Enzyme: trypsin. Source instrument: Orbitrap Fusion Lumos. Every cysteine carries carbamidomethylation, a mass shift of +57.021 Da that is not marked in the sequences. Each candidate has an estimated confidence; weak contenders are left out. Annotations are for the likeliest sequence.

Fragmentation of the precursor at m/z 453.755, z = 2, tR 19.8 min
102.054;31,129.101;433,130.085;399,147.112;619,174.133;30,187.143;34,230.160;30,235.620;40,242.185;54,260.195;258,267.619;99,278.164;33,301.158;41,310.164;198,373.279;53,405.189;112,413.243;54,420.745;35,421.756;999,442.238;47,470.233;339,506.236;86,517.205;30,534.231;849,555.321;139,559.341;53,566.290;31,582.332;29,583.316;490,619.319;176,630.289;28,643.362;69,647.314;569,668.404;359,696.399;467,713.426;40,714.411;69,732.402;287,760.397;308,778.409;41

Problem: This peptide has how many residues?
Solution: The peptide has 7 residues.

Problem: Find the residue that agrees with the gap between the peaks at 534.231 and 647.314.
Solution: Gap 113.083: leucine or isoleucine (L/I), residue mass 113.084.

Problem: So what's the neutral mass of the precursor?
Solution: 905.495 Da, obtained as 2 × (m/z − 1.00728).

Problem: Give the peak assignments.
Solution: y1 +K 147.11 | y2 +L 260.20 | y3 +I 373.28 | b3 +RTM(ox) 405.19 | b4 +E 534.23 | b4^2+ 267.62 | b5 +I 647.31 | b6 +L 760.40 | y1-18 129.10 | y1-17 130.09 | y2-18 242.19 | b4-64 470.23 | b4-17 517.21 | b5-64 583.32 | b5-17 630.29 | b6-64 696.40 | a2 230.16 | a4 506.24 | a5 619.32 | a6 732.40 | precursor-64^2+ 421.76 | immonium E 102.05

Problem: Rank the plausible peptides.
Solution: RTM(ox)EILK (confident, 99%)